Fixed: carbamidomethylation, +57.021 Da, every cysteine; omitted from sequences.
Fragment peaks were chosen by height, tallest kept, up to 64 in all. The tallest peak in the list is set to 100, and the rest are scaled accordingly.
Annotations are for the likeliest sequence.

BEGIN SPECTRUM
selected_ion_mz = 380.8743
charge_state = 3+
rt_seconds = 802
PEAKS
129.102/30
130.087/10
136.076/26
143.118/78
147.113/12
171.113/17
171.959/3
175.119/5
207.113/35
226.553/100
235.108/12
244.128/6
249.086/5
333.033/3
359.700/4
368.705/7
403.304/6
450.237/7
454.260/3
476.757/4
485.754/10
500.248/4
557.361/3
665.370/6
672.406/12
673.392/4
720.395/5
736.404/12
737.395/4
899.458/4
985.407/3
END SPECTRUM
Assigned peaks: 129.10 = y1-H2O, 130.09 = y1-NH3, 136.08 = imm. Y, 143.12 = a2, 147.11 = y1, 171.11 = b2, 207.11 = int. AY-CO, 235.11 = int. AY, 244.13 = int. DK, 359.70 = y6-H2O 2+, 368.71 = y6 2+, 403.30 = y3, 450.24 = y7 2+, 476.76 = y8-H2O 2+, 485.75 = y8 2+, 665.37 = y5, 672.41 = y6-CH4SO, 736.40 = y6, 899.46 = y7
Possible peptides:
1. AVAYAM[Oxidation]DKKK	almost certain, 99%
PTMs: oxidation on M6 | Elemental formula: C50H85N13O15S | Error: +0.2 ppm | Share of listed intensity explained: 68% | Bond coverage: 6 of 9 | Observed mass: 1139.601 Da

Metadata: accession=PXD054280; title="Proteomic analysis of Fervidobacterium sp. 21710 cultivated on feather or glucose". Sample conditions: organism: Fervidobacterium sp; strain: DSM 21710; genome: CP126500. Digestion was done with trypsin. Mass spectrometer: Orbitrap Exploris 480.